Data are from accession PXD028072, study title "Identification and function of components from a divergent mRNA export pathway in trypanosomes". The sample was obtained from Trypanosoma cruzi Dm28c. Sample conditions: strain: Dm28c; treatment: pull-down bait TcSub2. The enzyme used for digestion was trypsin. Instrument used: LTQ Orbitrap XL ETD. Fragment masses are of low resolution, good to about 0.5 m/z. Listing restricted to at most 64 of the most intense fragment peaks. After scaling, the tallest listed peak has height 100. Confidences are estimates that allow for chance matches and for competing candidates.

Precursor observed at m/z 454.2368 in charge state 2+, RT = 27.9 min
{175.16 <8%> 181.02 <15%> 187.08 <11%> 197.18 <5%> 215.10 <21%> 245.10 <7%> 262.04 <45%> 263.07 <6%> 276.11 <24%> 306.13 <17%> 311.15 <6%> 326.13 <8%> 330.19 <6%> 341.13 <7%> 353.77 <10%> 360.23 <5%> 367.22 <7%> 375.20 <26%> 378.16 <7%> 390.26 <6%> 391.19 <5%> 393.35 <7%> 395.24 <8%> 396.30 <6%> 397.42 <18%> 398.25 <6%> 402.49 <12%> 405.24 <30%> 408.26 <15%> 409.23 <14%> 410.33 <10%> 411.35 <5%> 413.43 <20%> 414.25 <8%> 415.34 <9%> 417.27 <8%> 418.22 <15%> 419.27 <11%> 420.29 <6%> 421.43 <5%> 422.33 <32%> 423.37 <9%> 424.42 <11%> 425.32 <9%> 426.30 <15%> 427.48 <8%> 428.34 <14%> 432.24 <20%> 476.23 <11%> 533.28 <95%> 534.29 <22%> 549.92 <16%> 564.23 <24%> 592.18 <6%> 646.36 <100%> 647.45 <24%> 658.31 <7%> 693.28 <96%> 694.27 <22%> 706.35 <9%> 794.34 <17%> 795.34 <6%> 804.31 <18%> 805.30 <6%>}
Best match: NM[Oxidation]ITGVTR
Confidence: firm, 99%
PTMs: oxidation on M2
Monoisotopic mass: 906.4593 Da
Mass error: -0.3 ppm
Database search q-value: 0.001
Observed mass: 906.459 Da
Matched peaks:
- y1, 175.16
- b2-NH3, 245.10
- b2, 262.04
- y2, 276.11
- y3 or b3, 375.20
- y7(2+), 397.42
- y4, 432.24
- b4, 476.23
- y5, 533.28
- y5 13C, 534.29
- y6, 646.36
- y6 13C, 647.45